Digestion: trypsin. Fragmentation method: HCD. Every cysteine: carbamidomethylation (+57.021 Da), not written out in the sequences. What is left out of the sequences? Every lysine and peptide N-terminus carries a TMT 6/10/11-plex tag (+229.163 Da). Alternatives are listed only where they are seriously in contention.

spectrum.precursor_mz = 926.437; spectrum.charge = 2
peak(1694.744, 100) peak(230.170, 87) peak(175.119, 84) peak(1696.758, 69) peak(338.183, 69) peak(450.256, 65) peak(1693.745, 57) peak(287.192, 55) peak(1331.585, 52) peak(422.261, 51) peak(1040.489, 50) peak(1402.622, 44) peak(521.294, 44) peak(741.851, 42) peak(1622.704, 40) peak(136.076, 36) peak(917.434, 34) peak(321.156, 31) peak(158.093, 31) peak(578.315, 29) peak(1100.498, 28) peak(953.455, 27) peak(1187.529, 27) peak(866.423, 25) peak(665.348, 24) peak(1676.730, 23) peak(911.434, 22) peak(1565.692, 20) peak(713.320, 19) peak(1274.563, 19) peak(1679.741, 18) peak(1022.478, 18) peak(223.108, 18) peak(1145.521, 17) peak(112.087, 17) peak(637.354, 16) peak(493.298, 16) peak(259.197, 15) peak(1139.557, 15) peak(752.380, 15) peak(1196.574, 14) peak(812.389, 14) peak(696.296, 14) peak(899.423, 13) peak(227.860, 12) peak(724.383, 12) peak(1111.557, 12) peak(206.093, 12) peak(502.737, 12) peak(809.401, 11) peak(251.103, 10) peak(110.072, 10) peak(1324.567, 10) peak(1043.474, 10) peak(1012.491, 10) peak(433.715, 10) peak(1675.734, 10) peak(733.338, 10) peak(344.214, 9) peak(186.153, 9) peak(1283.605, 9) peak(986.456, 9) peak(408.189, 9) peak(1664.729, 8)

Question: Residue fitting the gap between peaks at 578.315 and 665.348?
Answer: A difference of 87.033 is observed; it matches serine (S), residue mass 87.032.

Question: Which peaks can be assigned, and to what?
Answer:
whole tag: 230.170
y1: 175.119
y2: 338.183
b2: 450.256
b1: 287.192
y15: 1331.585
a2: 422.261
b10: 1040.489
y16: 1402.622
b3: 521.294
Imm-Y: 136.076
p-18^2: 917.434
y2-17: 321.156
y1-17: 158.093
b4: 578.315
y12: 1100.498
b9: 953.455
y13: 1187.529
b8: 866.423
b5: 665.348
y17: 1565.692
y7: 713.320
y14: 1274.563
b10-18: 1022.478
internal SY-28: 223.108
Imm-R-17: 112.087
a5: 637.354
a3: 493.298
a1: 259.197
b11: 1139.557
b6: 752.380
b12: 1196.574
y8: 812.389
y7-17: 696.296
y9: 899.423
a6: 724.383
a11: 1111.557
b7: 809.401
internal SY: 251.103
y11: 1043.474
a10: 1012.491
b13: 1283.605
y10: 986.456
y3-17: 408.189

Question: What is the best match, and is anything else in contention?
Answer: {"GYAGSSGGSSVGSGSSYR": "99%"}